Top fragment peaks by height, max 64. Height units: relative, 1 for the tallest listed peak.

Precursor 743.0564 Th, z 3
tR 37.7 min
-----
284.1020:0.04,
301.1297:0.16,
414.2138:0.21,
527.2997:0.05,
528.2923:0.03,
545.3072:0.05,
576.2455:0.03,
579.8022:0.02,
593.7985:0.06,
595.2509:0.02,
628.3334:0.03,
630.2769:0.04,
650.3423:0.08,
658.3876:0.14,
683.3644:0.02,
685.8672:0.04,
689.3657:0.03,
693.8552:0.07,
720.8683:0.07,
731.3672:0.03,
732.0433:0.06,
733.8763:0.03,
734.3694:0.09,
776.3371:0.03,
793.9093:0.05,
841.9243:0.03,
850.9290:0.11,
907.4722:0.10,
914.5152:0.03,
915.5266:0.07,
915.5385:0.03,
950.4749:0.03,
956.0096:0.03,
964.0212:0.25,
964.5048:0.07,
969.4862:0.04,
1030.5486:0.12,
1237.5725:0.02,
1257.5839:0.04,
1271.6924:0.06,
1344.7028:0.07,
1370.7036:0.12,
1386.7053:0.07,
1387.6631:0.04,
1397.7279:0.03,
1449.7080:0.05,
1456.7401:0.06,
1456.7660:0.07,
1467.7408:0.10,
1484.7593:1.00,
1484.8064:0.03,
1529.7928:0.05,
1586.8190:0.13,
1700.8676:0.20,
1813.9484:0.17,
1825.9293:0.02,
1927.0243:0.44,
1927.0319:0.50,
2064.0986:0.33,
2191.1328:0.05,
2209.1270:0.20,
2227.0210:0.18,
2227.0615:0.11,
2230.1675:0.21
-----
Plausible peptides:
1) YHLINGNASNLDEKLEQIR (prob. 99%)
Modifications: none | Mass error: +3.6 ppm | Observed mass: 2226.147 Da
What each peak is:
ion	m/z
y(4)	545.3072
y(5)	658.3876
y(7)	915.5266
y(8)	1030.5486
y(11)	1344.7028
y(13)	1529.7928
y(14)	1586.8190
y(14) 2+	793.9093
y(15)	1700.8676
y(15) 2+	850.9290
y(16)	1813.9484
y(16) 2+	907.4722
y(17)	1927.0243
y(17) 2+	964.0212
y(18)	2064.0986
b(2)	301.1297
b(3)	414.2138
b(4)	527.2997
b(15) 2+	841.9243
y(12)-H2O	1397.7279

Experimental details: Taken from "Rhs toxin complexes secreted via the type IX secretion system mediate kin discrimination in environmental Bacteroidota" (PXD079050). Taxonomy: Chryseobacterium nematophagum. Conditions of this sample: material: culture supernatant (secreted proteins); genotype: wild type; time: overnight culture; extract: TCA precipitation. Cleavage enzyme: trypsin. The mass spectrometer used for acquisition was timsTOF HT.